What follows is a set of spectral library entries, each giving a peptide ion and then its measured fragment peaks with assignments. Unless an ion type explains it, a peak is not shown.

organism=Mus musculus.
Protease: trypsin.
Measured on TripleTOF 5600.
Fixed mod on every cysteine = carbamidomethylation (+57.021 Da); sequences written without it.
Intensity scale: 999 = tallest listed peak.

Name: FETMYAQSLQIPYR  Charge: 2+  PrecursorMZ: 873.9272
120.08(104) (imm F)
277.12(156) (b2)
350.17(118) (a3)
435.24(460) (y3)
509.22(157) (b4)
548.32(375) (y4)
676.38(309) (y5)
789.48(307) (y6)
871.37(104) (b7)
876.49(304) (y7)
987.52(104) (y8-NH3)
1004.57(999) (y8)
1075.60(580) (y9)
1294.63(104) (b11-H2O)
1312.62(359) (b11)
1369.71(167) (y11)
1470.76(271) (y12)
Conf.: 99%

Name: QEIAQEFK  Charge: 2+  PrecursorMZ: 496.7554
230.11(39) (a2)
240.09(29) (b2-H2O)
294.18(157) (y2)
329.15(59) (AQE internal)
353.18(49) (b3-H2O)
354.17(146) (b3-NH3)
368.20(49) (y6^2)
371.20(29) (b3)
405.21(100) (y3-H2O)
423.22(213) (y3)
425.21(97) (b4-NH3)
487.75(999) (precursor-H2O^2)
488.24(88) (precursor-NH3^2)
533.27(68) (y4-H2O)
534.26(68) (y4-NH3)
551.28(284) (y4)
553.27(54) (b5-NH3)
605.30(39) (y5-NH3)
622.32(767) (y5)
681.32(146) (b6-H2O)
735.41(395) (y6)
846.43(29) (y7-H2O)
864.45(68) (y7)
Conf.: 99%